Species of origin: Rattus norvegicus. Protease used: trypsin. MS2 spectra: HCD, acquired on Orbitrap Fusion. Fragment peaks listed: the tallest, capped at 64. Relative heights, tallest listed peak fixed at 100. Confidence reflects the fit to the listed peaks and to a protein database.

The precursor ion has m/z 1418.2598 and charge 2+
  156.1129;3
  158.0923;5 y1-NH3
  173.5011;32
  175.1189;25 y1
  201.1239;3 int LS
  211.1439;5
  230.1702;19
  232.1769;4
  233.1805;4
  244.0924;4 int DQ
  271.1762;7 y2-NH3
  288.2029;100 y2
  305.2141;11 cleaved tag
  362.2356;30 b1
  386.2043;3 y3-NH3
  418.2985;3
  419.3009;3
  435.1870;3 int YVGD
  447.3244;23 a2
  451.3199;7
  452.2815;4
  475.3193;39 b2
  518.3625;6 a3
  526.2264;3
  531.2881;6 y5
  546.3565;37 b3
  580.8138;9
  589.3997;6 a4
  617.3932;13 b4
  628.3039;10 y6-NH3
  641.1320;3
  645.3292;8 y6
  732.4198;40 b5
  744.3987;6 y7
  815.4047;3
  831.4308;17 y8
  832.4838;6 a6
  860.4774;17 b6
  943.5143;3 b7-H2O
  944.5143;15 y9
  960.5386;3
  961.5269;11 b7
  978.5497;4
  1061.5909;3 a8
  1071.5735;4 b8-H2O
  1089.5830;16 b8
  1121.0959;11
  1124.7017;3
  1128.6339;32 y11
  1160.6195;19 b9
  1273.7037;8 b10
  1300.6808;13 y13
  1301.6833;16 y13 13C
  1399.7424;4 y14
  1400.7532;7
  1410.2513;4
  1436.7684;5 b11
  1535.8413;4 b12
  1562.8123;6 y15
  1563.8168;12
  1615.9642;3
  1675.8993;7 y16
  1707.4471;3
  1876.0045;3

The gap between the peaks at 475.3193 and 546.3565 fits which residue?
The two peaks differ by 71.0372; this matches alanine (A), residue mass 71.0371.

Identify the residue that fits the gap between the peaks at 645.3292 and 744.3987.
For a gap of 99.0695, the match is valine (V), with residue mass 99.0684.

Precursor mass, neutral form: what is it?
Neutral mass = 2 × (m/z − 1.00728) = 2834.505 Da.

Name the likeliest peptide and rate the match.
1) [TMTpro]-GLAADQTQALYVGDAILSVNGADLR: 99%

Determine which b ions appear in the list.
b1, b2, b3, b4, b5, b6, b7, b8, b9, b10, b11 and b12.

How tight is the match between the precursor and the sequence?
Since the calculated m/z is 1418.2622, the error works out to -1.7 ppm.

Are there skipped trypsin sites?
Missed sites: 0.

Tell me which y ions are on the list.
y1, y2, y5, y6, y7, y8, y9, y11, y13, y14, y15 and y16.